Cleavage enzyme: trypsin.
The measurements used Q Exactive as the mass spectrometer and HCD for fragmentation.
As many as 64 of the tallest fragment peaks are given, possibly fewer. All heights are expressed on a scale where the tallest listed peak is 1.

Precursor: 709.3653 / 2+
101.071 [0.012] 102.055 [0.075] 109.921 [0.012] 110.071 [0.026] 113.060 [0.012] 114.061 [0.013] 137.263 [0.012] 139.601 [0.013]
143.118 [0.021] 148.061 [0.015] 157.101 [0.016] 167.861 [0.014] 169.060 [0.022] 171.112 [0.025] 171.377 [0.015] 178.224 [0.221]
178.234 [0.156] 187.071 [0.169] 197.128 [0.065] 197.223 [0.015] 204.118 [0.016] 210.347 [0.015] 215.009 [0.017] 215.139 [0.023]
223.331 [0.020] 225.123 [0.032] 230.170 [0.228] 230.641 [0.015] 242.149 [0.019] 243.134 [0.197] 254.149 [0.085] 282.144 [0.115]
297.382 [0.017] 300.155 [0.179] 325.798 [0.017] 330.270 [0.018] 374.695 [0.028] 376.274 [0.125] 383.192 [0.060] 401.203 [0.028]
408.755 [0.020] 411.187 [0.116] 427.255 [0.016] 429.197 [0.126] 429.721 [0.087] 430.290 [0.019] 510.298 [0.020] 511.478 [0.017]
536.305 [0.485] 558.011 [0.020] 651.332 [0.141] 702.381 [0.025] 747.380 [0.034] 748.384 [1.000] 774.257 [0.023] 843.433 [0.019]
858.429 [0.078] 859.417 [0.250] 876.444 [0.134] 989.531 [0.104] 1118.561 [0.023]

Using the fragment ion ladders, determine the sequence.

Precursor at m/z 709.3653 and 2+, hence neutral mass 1416.716 Da.

The y series is read from the C-terminus and starts from water plus a proton (19.018):
y1 376.274: +357.256 = K(+229.16)
y2 536.305: +160.031 = C(+57.02)
y3 651.332: +115.027 = D
y4 748.384: +97.052 = P
y5 876.444: +128.060 = Q
y6 989.531: +113.087 = L/I
y7 1118.561: +129.030 = E
Beyond the last y ion, up to the whole peptide (MH+): 299.16 = maybe L/I + W; order not shown

b series, read from the N-terminus, beginning at a proton (1.007):
b ion 187.071: +186.064 = maybe W, or A + D, or E + G; order not shown
b ion 300.155: +113.084 = L/I
b ion 429.197: +129.042 = E

Sequence with mass gaps: [186.064 Da]LELQPDC(+57.02)K(+229.16). Any L could be I.

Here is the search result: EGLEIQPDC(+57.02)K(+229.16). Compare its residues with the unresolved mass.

186.064 Da is EG, whose residues add up to 186.064.
Its calculated mass is 1416.712 Da, and the precursor gives 1416.716.

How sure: high, 99%
Annotation:
  748.38 y4
  536.31 y2
  859.42 y5-NH3
  230.17 cleaved tag
  243.13 internal LE
  300.16 b3
  187.07 b2
  651.33 y3
  876.44 y5
  429.20 b4
  376.27 y1
  411.19 b4-H2O
  282.14 b3-H2O
  989.53 y6
  429.72 y5-H2O 2+
  858.43 y5-H2O
  102.06 a1
  225.12 internal LE-H2O
  401.20 a4
  171.11 internal GL
  215.14 internal LE-CO
  1118.56 y7
  169.06 b2-H2O
  143.12 internal GL-CO
  242.15 internal IQ
  101.07 imm. Q